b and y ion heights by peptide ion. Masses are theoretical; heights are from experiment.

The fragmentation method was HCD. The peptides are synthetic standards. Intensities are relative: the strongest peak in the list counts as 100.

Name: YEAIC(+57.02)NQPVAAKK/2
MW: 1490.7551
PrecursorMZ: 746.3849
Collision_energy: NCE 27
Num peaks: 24
147.11 12 y1
275.21 17 y2
293.11 50 b2
346.24 17 y3
364.15 81 b3
417.28 22 y4
477.23 16 b4
508.27 13 y9²⁺
564.81 25 y10²⁺
600.33 89 y11²⁺
613.40 45 y6
637.27 5 b5
664.85 19 y12²⁺
741.46 8 y7
751.31 3 b6
855.50 31 y8
879.37 13 b7
1015.54 100 y9
1075.49 5 b9
1128.62 23 y10
1146.52 4 b10
1199.66 32 y11
1217.56 7 b11
1345.66 1 b12

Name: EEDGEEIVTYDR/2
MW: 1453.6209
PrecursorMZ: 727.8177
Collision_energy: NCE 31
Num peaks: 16
175.12 24 y1
259.09 18 b2
290.15 9 y2
374.12 1 b3
431.14 15 b4
453.21 19 y3
554.26 79 y4
560.18 5 b5
653.33 100 y5
689.23 5 b6
766.41 59 y6
802.31 2 b7
895.45 68 y7
1024.49 12 y8
1081.52 27 y9
1196.54 43 y10

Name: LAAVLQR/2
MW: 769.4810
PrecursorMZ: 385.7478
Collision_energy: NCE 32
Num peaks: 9
175.12 64 y1
185.13 38 b2
256.17 8 b3
303.18 12 y2
355.23 5 b4
416.26 45 y3
515.33 30 y4
586.37 100 y5
657.40 68 y6

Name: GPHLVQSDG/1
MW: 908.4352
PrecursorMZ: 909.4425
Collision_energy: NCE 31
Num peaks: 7
292.14 84 b3
405.22 100 b4
504.29 97 b5
632.35 34 b6
719.38 13 b7
755.37 24 y7
834.41 14 b8

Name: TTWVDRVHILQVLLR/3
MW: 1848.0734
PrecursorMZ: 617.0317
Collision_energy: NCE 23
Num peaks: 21
203.10 32 b2
288.20 5 y2
401.29 5 y3
427.79 5 y7²⁺
498.26 41 b8²⁺
500.36 12 y4
554.80 56 b9²⁺
603.28 5 b5
611.34 88 b10²⁺
623.91 20 y10²⁺
628.41 22 y5
675.37 17 b11²⁺
681.42 17 y11²⁺
730.96 44 y12²⁺
741.50 37 y6
781.45 5 b13²⁺
824.00 100 y13²⁺
854.58 15 y7
858.45 5 b7
874.52 7 y14²⁺
995.51 7 b8

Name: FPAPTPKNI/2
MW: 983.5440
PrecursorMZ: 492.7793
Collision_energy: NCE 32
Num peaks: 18
132.10 9 y1
245.13 71 b2
246.14 14 y2
316.17 29 b3
335.20 43 y6²⁺
370.72 4 y7²⁺
374.24 6 y3
413.22 2 b4
419.25 20 y8²⁺
427.23 2 b8²⁺
471.29 100 y4
514.27 11 b5
572.34 14 y5
669.39 76 y6
739.41 14 b7
740.43 48 y7
837.48 13 y8
853.46 3 b8

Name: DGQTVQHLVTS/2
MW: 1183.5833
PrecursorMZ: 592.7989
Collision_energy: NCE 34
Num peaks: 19
106.05 19 y1
173.06 22 b2
207.10 100 y2
301.11 23 b3
306.17 2 y3
383.68 6 b7²⁺
402.16 14 b4
440.22 4 b8²⁺
489.75 2 b9²⁺
501.23 3 b5
540.28 2 b10²⁺
556.31 8 y5
629.29 3 b6
684.37 5 y6
766.35 22 b7
783.44 3 y7
879.43 33 b8
884.48 8 y8
978.50 21 b9

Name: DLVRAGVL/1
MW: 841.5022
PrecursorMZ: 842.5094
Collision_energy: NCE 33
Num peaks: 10
229.12 19 b2
328.19 11 b3
359.23 3 y4
484.29 29 b4
515.33 8 y5
555.32 6 b5
612.35 4 b6
614.40 15 y6
711.41 17 b7
727.48 100 y7

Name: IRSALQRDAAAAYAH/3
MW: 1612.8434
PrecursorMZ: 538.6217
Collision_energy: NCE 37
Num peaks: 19
156.08 100 y1
227.11 19 y2
270.19 3 b2
357.22 1 b3
390.18 3 y3
413.26 2 b7²⁺
428.26 1 b4
461.21 2 y4
470.77 14 b8²⁺
506.29 2 b9²⁺
541.35 3 b5
541.81 4 b10²⁺
577.33 16 b11²⁺
603.29 1 y6
612.84 47 b12²⁺
669.40 3 b6
672.84 2 y13²⁺
694.38 50 b13²⁺
729.89 22 b14²⁺

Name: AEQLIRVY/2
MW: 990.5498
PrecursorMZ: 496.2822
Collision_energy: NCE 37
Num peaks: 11
182.08 20 y1
201.09 48 b2
281.15 9 y2
329.15 26 b3
437.25 57 y3
442.23 5 b4
550.33 88 y4
663.42 98 y5
711.41 11 b6
791.48 100 y6
920.52 7 y7

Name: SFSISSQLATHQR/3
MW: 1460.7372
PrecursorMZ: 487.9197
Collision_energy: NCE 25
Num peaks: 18
175.12 2 y1
235.11 19 b2
303.18 3 y2
306.66 1 y5²⁺
322.14 5 b3
427.24 2 y7²⁺
440.24 4 y3
470.75 8 y8²⁺
514.27 42 y9²⁺
541.28 8 y4
570.81 15 y10²⁺
612.32 13 y5
614.33 100 y11²⁺
687.86 2 y12²⁺
725.41 8 y6
853.46 2 y7
940.50 2 y8
1027.53 6 y9

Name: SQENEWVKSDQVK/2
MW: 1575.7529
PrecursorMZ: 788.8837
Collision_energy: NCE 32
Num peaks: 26
147.11 42 y1
216.10 100 b2
246.18 20 y2
345.14 27 b3
374.24 21 y3
459.18 6 b4
489.27 16 y4
495.27 4 y8²⁺
576.30 72 y5
588.23 30 b5
616.82 21 y10²⁺
666.30 3 b11²⁺
681.34 35 y11²⁺
704.39 91 y6
745.37 14 y12²⁺
774.31 16 b6
803.46 67 y7
873.37 20 b7
989.54 72 y8
1088.50 3 b9
1118.58 28 y9
1203.53 16 b10
1232.63 32 y10
1331.59 11 b11
1361.67 31 y11
1430.65 7 b12